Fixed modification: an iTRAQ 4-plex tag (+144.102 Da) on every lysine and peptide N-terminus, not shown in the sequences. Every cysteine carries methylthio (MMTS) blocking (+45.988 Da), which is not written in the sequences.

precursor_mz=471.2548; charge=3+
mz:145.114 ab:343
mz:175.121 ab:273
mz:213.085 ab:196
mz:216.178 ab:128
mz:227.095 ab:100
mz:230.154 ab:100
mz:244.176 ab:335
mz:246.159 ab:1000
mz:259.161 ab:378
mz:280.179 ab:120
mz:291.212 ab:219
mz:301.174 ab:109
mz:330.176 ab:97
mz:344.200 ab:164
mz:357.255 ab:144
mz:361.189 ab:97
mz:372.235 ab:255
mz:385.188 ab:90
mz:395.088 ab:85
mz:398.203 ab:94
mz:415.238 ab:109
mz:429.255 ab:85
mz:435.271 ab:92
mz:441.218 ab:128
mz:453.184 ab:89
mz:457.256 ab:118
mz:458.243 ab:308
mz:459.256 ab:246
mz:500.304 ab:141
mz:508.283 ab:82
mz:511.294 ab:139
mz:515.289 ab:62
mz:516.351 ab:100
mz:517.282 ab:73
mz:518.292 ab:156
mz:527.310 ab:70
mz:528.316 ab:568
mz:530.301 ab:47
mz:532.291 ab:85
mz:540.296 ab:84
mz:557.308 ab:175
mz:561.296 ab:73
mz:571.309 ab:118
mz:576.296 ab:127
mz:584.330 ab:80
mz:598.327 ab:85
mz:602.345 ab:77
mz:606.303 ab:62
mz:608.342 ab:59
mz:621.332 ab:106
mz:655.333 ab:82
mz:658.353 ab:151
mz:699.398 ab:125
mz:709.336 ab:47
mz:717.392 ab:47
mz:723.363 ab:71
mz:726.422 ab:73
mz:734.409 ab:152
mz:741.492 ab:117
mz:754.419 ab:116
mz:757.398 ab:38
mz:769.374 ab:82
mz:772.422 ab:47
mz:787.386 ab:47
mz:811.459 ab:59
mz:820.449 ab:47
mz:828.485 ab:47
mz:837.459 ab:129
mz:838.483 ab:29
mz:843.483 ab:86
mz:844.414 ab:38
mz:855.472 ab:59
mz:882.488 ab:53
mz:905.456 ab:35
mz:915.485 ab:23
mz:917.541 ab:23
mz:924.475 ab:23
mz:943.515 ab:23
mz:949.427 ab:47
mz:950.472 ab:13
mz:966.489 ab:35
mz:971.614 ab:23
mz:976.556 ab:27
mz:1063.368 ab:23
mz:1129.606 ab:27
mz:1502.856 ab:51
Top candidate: VINGPETVPDAR, 99%
Bond coverage: 10 of 11
Organism: Acidithiobacillus ferrooxidans
Measured neutral mass: 1410.743 Da
Fragment matches: 175.121: y1 +R; 246.159: y2 +A; 361.189: y3 +D; 458.243: y4 +P; 557.308: y5 +V; 658.353: y6 +T; 787.386: y7 +E; 244.176: b1 +V; 357.255: b2 +I; 528.316: b4 +NG; 754.419: b6 +PE; 855.472: b7 +T; 441.218: y4-17; 769.374: y7-18; 576.296: y11-17^2+; 511.294: b4-17; 608.342: b5-17; 837.459: b7-18

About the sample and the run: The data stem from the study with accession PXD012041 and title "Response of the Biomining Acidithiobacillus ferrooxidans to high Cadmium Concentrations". Biological source: Acidithiobacillus ferrooxidans ATCC 53993. Sample details: strain: ATCC 53993; material: cells; itraq mix: control (114), adapted to 100 mM CdSO4 (115), 60 min shock in 75 mM CdSO4 (116). The proteins had been digested by trypsin. Mass spectrometer: TripleTOF 5600.